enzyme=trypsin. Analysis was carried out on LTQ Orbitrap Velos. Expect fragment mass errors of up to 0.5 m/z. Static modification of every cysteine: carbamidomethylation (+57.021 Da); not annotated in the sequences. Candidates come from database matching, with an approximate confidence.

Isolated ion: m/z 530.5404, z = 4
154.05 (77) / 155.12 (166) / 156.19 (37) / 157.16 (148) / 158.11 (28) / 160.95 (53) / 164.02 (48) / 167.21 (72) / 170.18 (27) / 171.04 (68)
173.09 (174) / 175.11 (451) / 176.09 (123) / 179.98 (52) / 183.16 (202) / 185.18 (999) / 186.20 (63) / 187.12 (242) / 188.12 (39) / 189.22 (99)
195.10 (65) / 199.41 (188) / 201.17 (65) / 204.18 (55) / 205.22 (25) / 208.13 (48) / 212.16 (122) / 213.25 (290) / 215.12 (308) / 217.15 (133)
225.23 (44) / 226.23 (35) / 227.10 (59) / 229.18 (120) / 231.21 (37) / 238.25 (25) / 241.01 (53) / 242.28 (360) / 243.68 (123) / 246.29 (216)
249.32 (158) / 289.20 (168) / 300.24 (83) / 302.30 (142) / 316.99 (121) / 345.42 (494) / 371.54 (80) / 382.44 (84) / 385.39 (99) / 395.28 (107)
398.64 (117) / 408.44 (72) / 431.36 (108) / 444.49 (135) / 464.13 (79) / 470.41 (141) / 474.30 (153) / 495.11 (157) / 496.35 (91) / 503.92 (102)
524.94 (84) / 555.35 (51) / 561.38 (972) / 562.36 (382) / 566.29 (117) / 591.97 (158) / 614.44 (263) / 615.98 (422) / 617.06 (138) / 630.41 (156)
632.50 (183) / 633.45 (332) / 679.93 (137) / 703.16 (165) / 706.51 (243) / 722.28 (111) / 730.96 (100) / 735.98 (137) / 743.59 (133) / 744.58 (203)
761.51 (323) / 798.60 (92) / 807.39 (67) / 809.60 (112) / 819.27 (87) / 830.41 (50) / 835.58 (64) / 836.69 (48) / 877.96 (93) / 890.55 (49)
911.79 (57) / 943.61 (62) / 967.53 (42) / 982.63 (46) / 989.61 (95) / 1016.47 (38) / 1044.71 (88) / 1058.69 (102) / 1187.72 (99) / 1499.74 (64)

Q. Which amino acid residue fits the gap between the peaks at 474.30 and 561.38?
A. A difference of 87.08 is observed; it matches serine (S), residue mass 87.03.

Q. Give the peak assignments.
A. y1 175.11, y2 246.29, y3 345.42, y4 474.30, y5 561.38, y6 632.50, y6 2+ 316.99, y7 761.51, b2 242.28, b9 1058.69, b11 2+ 615.98, b12 2+ 679.93, b13 2+ 744.58, y1-H2O 157.16, y6-H2O 614.44, b2-NH3 225.23, y5 13C 562.36

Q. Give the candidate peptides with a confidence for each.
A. LKFKELEAVATQEASEVAR, probability 99%